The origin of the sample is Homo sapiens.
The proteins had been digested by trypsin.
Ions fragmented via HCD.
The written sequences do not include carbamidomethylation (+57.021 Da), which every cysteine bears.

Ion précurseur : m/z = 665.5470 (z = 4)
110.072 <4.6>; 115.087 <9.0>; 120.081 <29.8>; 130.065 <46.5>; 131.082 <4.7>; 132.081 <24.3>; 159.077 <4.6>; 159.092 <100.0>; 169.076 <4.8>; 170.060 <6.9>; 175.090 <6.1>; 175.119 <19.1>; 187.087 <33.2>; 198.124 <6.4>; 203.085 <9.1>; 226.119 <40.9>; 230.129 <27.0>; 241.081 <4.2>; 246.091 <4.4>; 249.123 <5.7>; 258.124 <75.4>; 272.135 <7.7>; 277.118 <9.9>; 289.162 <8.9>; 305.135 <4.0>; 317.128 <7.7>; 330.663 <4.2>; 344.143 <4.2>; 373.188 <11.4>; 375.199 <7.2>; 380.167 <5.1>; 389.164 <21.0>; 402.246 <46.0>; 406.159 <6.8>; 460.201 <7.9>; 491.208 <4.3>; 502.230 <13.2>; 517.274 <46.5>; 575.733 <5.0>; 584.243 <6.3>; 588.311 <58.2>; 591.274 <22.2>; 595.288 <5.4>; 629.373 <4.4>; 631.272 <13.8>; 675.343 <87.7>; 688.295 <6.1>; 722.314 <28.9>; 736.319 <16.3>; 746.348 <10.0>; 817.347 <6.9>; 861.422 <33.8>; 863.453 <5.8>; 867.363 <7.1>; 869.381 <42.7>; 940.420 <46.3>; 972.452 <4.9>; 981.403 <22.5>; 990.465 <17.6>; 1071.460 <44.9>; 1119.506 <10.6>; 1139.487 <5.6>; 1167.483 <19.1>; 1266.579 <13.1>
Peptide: ANHGPGMAMNWPQFEEWSADLNR as its M+1 isotope, fairly confident
Mods: none
Elemental formula: C116H164N34O35S2
Calculated monoisotopic mass: 2657.1540 Da
Taxon: Homo sapiens
Precursor neutral mass: 2658.159 Da (M+1 peak)
Residues whose order the peaks leave open: A1-G4, P5-A8, P12-Q13
Interpreted peaks:
  110.072 imm H
  120.081 imm F
  131.082 SA-CO internal
  159.077 SA internal
  159.092 imm W
  175.090 MA-CO internal
  175.119 y1
  198.124 PQ-CO internal
  203.085 MA internal
  226.119 PQ internal
  246.091 MN internal
  249.123 FE-CO internal
  272.135 y2-NH3
  277.118 FE internal
  289.162 y2
  305.135 b3-H2O
  317.128 AMN internal
  373.188 PQF internal
  380.167 b4
  402.246 y3
  406.159 FEE internal
  491.208 b10++
  502.230 PQFE internal
  517.274 y4
  575.733 b11-NH3++
  584.243 b11++
  588.311 y5
  631.272 PQFEE internal
  675.343 y6
  736.319 b8
  746.348 y12++
  817.347 PQFEEW internal
  861.422 y7
  867.363 b9
  972.452 y8-H2O
  981.403 b10
  990.465 y8
  1071.460 b19++
  1119.506 y9
  1139.487 a11
  1167.483 b11
  1266.579 y10
Apparently also in the isolation window: AWMAFMSEAER, charge 2, m/z 664.79; its peaks: b2 258.124, y3 375.199, b3 389.164, b4 460.201, y5 591.274, y6 722.314, y7 869.381, y8 940.420